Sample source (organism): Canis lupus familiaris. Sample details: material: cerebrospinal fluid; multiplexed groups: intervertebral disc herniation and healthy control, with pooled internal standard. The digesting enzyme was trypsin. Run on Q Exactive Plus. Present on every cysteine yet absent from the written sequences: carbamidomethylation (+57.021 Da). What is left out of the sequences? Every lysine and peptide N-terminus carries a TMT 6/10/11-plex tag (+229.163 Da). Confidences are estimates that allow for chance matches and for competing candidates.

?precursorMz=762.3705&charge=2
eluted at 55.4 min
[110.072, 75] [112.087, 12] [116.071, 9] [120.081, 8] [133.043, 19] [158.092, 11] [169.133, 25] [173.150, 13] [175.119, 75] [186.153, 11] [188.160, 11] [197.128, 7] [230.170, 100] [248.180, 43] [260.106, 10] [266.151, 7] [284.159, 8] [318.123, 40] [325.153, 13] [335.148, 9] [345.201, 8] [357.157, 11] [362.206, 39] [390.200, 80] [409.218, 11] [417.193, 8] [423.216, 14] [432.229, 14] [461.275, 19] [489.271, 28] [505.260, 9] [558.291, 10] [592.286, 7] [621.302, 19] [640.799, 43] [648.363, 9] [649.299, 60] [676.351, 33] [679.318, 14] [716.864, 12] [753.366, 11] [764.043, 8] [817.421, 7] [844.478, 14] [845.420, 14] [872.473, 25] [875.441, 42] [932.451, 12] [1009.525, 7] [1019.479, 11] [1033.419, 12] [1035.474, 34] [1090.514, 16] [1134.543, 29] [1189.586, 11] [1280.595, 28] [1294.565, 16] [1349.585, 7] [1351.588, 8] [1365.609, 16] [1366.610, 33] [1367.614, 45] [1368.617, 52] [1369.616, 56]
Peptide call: CVCPVSSAVCR [99%]
PTMs: only the fixed ones; Chemical formula: C58[13C]4H107N18[15N]O19S3; Share of listed intensity explained: 55%; Bond coverage: 9 of 10; Protein's organism: Canis lupus; Neutral mass: 1522.726 Da; Order taken from the database: P4-V5
Labelled peaks: {"112.09": "imm. R-NH3", "133.04": "imm. C(cam)", "158.09": "y1-NH3", "169.13": "internal PV-CO", "175.12": "y1", "197.13": "internal PV", "230.17": "whole tag", "260.11": "internal VC", "266.15": "internal PVS-H2O", "284.16": "internal PVS", "318.12": "y2-NH3", "335.15": "y2", "357.16": "internal VCP", "362.21": "a1", "390.20": "b1", "417.19": "y3-NH3", "461.28": "a2", "489.27": "b2", "505.26": "y4", "592.29": "y5", "621.30": "a3", "649.30": "b3", "679.32": "y6", "753.37": "prec-H2O++", "817.42": "a5", "845.42": "b5", "875.44": "y8", "932.45": "b6", "1019.48": "b7", "1035.47": "y9", "1090.51": "b8", "1134.54": "y10", "1189.59": "b9"}